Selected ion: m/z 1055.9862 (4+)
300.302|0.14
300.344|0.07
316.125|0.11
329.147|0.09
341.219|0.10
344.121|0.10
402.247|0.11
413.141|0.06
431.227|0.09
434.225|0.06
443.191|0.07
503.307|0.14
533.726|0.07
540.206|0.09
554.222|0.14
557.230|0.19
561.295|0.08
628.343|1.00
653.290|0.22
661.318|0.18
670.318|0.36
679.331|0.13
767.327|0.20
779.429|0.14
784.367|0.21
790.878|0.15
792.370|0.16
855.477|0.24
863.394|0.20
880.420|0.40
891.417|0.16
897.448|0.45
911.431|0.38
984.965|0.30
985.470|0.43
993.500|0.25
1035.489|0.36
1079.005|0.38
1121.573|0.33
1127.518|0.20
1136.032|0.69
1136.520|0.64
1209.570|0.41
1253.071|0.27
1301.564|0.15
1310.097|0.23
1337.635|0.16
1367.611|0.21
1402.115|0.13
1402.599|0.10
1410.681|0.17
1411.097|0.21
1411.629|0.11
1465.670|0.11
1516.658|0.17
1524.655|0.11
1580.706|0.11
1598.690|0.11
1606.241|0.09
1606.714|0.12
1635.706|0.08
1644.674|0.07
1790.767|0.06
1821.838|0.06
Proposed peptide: NVDNNLNLLYNNSNNSFNSTFNQNQTDHENLPEQVR (confidence 99%)
PTMs: none
Molecular formula: C176H266N56O66
Precursor error: -0.5 ppm
Explained intensity: 66%
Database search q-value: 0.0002
Protein: Rhoptry protein (PF3D7_1229300, Q8I5C6)
Order not shown by the fragments: N1-D3, L9-N14, N22-Q25, T26-D27, H28-E29, N30-L31, P32-E33, Q34-R36
What each peak is: 316.125 = int. NNS | 329.147 = b3 | 341.219 = int. LNL | 344.121 = int. DNN | 402.247 = y3 | 443.191 = b4 | 540.206 = b5-17 | 557.230 = b5 | 561.295 = y9^2 | 628.343 = y5 | 653.290 = b6-17 | 670.318 = b6 | 767.327 = b7-17 | 784.367 = b7 | 855.477 = y7 | 880.420 = b8-17 | 897.448 = b8 | 911.431 = y15^2 | 984.965 = y16^2 | 985.470 = y16^2 13C | 993.500 = b9-17 | 1035.489 = y17^2 | 1079.005 = y18^2 | 1121.573 = y9 | 1127.518 = y19-17^2 | 1136.032 = y19^2 | 1209.570 = y20^2 | 1253.071 = y21^2 | 1310.097 = y22^2 | 1337.635 = y11 | 1402.115 = y24-17^2 | 1821.838 = y15

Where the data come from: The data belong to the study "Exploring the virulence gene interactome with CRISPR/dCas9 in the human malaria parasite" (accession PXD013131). Organism of origin: Plasmodium falciparum 3D7. Experimental condition: strain: 3D7. The peptides result from digestion with trypsin. MS instrument: Q Exactive HF-X | fragmentation: HCD.